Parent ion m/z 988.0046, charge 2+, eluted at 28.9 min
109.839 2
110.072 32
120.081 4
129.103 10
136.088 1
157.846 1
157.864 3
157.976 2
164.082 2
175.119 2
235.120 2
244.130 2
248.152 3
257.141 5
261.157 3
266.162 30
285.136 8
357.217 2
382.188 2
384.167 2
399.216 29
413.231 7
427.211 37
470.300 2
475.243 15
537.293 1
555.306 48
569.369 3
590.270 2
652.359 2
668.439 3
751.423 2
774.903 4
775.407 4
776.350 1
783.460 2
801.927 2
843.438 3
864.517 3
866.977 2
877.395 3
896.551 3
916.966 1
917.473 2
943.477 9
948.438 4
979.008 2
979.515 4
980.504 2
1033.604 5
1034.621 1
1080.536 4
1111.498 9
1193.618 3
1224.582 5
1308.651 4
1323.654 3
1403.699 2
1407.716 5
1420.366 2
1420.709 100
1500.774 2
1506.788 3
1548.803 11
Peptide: AAFHKPVIYATWDWNR (confident, 99%)
PTMs: none
Molecular formula: C95H131N25O22
Monoisotopic mass: 1973.9901 Da
Explained intensity: 81%
Bonds covered: 13 of 15
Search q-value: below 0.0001
From protein: Phosphoenolpyruvate synthase (DVU_1833, Q72B07)
Residues: 1147-1162
Order not fixed by the main ion series: W14-N15
Interpreted peaks:
110.07: imm H
120.08: imm F
175.12: y1
257.14: int. FH-28
266.16: int. HK
285.14: int. FH
399.22: a4
413.23: int. FHK
427.21: b4
475.24: y3
537.29: b5-18
555.31: b5
590.27: y4
652.36: b6
751.42: b7
774.90: y12^2+
775.41: y12^2+ M+1
776.35: y5
843.44: y13^2+
864.52: b8
877.40: y6
916.97: y14^2+
917.47: y14^2+ M+1
943.48: y15-18^2+
948.44: y7
979.01: p-18^2+
1111.50: y8
1224.58: y9
1323.65: y10
1420.71: y11
1500.77: b13
1548.80: y12

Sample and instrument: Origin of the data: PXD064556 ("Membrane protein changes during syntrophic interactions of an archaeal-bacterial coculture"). The study's record names Nitratidesulfovibrio vulgaris str. Hildenborough and Methanococcus maripaludis S2. Recorded for this sample: material: whole cells; medium: CCMA medium, anaerobic, 37 °C; time: stationary phase. Cleavage enzyme: trypsin. The peptide ions were fragmented by HCD; the mass spectrometer was Orbitrap Exploris 480.